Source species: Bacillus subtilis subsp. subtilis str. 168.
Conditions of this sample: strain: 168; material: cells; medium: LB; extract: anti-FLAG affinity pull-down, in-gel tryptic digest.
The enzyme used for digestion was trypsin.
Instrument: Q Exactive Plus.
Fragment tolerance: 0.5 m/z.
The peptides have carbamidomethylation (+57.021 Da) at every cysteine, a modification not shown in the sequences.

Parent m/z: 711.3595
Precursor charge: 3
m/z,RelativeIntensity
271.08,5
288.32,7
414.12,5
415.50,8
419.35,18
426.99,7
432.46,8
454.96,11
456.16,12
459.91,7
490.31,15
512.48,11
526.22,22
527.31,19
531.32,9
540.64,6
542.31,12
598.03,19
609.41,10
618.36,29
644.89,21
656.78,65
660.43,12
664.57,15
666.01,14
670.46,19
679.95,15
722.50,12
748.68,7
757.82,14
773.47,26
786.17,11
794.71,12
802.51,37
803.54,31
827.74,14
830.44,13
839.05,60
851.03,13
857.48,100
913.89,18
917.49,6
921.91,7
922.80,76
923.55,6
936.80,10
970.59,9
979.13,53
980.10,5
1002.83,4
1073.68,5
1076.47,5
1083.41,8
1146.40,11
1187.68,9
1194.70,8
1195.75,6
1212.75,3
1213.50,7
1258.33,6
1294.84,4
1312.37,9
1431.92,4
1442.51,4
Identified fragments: 288.32: y2 +IR; 419.35: y3 +M; 490.31: y4 +A; 618.36: y5 +Q; 802.51: y7 +LA; 1073.68: y10 +ATV; 839.05: y17++; 456.16: b4; 666.01: b14++; 722.50: b15++ +L; 757.82: b16++ +A; 922.80: b19++ +QAM; 679.95: y13-H2O++; 1213.50: b13-H2O; 656.78: b14-H2O++; 913.89: b19-H2O++; 970.59: b20-H2O++; 857.48: b18++ or b9
Putative peptide: [+26.0157]-TNDVAGDGTTTATVLAQAMIR
Confidence: 0.85
Not ruled out: none in contention
Explained intensity: 50%
Bond coverage: 8 of 20
Species: Bacillus subtilis
Precursor neutral mass: 2131.057 Da
Order not shown by the fragments: T1-V4, A5-T11, A12-V14, I20-R21